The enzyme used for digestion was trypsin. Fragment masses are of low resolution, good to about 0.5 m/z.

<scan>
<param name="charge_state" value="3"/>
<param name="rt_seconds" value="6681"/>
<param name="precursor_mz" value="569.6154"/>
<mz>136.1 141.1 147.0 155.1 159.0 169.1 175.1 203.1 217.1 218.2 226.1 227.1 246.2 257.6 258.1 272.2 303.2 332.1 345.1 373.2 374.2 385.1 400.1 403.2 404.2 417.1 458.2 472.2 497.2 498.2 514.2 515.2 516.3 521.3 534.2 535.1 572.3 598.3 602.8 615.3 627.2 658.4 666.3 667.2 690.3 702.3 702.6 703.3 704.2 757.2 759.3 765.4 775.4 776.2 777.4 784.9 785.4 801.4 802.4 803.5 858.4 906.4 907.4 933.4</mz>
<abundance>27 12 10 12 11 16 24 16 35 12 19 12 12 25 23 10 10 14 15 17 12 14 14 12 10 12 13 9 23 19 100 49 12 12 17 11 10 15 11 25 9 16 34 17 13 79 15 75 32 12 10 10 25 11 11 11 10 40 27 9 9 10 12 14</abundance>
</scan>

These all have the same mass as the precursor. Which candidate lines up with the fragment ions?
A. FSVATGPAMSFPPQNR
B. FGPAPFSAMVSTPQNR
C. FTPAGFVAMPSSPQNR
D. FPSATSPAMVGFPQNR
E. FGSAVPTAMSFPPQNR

B
Counting the matched b and y ions gives 4 for A, 12 for B, 6 for C, 7 for D and 4 for E.

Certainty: 0.99
Annotated peaks:
175.1 → y1
257.6 → y4^2
345.1 → a4
373.2 → b4
417.1 → y3
497.2 → y4-NH3
514.2 → y4
598.3 → y5-NH3
615.3 → y5
702.3 → y6
775.4 → b8
776.2 → b8+i
801.4 → y7
906.4 → b9